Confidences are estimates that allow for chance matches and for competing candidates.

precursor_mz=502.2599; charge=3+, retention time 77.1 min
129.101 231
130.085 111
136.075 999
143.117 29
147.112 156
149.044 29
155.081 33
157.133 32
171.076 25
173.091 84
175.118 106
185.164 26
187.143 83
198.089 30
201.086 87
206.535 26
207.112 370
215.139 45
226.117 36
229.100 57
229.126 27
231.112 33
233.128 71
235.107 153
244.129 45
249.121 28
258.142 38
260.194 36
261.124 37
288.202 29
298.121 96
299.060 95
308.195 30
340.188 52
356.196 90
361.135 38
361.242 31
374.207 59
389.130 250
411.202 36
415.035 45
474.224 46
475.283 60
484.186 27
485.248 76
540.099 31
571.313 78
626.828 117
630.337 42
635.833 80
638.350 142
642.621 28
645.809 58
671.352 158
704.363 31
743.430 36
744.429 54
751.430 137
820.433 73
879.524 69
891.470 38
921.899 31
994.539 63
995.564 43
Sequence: YAEFDKLYNTLK, 0.99
Modifications: none
Molecular formula: C71H105N15O21
Precursor mass error: -2.0 ppm
Explained intensity: 60%
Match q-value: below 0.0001
Protein: Serine/threonine-protein kinase Sgk3 (SGK3, Q96BR1)
Position in protein: 51-62
Protein's organism: Homo sapiens
Precursor neutral mass: 1503.758 Da
Order not fixed by the main ion series: F4-D5
Identified fragments:
imm. Y	136.075
a2	207.112
y1-H2O	129.101
y11^2	671.352
y1	147.112
b2	235.107
y5	638.350
y6	751.430
y10-H2O^2	626.828
y1-NH3	130.085
internal-AE	201.086
internal-AE-CO	173.091
internal-TL-CO	187.143
y10^2	635.833
y9^2	571.313
y7	879.524
y4	475.283
internal-DK	244.129
internal-TL	215.139
y2	260.194
y3	361.242

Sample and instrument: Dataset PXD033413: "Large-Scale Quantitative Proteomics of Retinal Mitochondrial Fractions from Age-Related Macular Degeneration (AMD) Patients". Species: Homo sapiens. The sample: material: retinal pigment epithelium, organelle-enriched fraction; clinical group: no AMD (Minnesota Grading System stage 1). Digestion enzyme: trypsin. The mass spectrometer was Orbitrap Fusion Lumos.